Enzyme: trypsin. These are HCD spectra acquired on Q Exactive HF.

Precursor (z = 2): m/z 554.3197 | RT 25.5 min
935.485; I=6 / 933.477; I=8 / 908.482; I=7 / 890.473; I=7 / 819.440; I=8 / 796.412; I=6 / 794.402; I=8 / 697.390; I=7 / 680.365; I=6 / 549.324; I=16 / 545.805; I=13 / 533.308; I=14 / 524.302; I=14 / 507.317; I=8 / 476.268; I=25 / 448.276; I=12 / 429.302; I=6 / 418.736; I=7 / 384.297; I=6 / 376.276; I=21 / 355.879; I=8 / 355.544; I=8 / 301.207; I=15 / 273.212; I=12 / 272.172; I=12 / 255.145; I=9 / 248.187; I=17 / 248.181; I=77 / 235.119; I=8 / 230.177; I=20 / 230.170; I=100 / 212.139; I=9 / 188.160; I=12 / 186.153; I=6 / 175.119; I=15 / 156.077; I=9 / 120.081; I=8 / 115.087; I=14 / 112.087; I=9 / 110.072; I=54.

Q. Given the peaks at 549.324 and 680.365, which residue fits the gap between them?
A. The gap comes to 131.041. The residue that fits is methionine (M), residue mass 131.040.

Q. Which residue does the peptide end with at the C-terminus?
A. Arginine, i.e. R.

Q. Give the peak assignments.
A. 112.087 (R-17 immonium), 120.081 (F immonium), 175.119 (y1), 230.170 (tag ion), 255.145 (y2-17), 272.172 (y2), 273.212 (a1), 301.207 (b1), 418.736 (b5(2+)), 448.276 (b2), 545.805 (precursor-17(2+)), 549.324 (b3), 680.365 (b4), 819.440 (b5-17)

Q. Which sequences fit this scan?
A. {"(tmt)-AFTMRPR": "firm, 99%"}

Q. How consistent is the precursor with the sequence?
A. With a calculated m/z of 554.3184, the error comes to +2.4 ppm.

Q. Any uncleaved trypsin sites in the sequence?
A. No.

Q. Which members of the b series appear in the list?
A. b1, b2, b3, b4 and b5.